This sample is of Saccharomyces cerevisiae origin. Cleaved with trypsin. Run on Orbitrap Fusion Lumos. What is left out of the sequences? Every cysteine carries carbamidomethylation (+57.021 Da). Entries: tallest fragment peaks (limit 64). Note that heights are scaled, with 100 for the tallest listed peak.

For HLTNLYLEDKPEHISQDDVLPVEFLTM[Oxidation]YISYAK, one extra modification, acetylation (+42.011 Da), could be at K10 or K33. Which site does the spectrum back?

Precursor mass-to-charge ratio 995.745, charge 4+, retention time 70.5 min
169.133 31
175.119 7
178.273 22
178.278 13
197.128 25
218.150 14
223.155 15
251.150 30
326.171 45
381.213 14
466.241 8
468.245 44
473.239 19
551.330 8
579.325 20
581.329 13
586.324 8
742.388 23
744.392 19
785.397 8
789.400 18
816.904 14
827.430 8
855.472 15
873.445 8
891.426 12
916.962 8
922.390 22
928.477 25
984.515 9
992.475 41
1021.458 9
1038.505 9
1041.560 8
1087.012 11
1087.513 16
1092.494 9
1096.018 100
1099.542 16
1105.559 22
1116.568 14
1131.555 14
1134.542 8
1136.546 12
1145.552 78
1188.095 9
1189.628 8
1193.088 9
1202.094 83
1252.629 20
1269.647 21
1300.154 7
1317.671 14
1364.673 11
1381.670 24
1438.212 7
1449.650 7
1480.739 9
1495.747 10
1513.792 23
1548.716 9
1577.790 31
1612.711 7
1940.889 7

The peptide is HLTNLYLEDK[Acetyl]PEHISQDDVLPVEFLTM[Oxidation]YISYAK; the site is K10. Ion evidence (b18++ at 1096.018, b19++ at 1145.552 and b20++ at 1202.094) fits K10, not K33.

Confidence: very likely, 90%
Fragment ions: {"PV-CO internal": 169.133, "PV internal": 197.128, "y2": 218.150, "a2": 223.155, "b2": 251.150, "PVE internal": 326.171, "y3": 381.213, "b4": 466.241, "y4": 468.245, "PVEF internal": 473.239, "a5": 551.330, "b5": 579.325, "y5": 581.329, "PVEFL internal": 586.324, "b6": 742.388, "y6": 744.392, "y13++": 789.400, "b13++": 816.904, "y7-CH4SO": 827.430, "b7": 855.472, "b14++": 873.445, "y7": 891.426, "b15++": 916.962, "y8-CH4SO": 928.477, "b8": 984.515, "y8": 992.475, "b17++": 1038.505, "y9-CH4SO": 1041.560, "b18-H2O++": 1087.012, "b18-NH3++": 1087.513, "b18++": 1096.018, "b9": 1099.542, "y9": 1105.559, "b19-H2O++": 1136.546, "b19++": 1145.552, "b20-H2O++": 1193.088, "b20++": 1202.094, "y10": 1252.629, "b10": 1269.647, "b22++": 1300.154, "y11-CH4SO": 1317.671, "b23++": 1364.673, "y11": 1381.670, "b24++": 1438.212, "y12": 1480.739, "b12": 1495.747, "y13-CH4SO": 1513.792, "y13": 1577.790}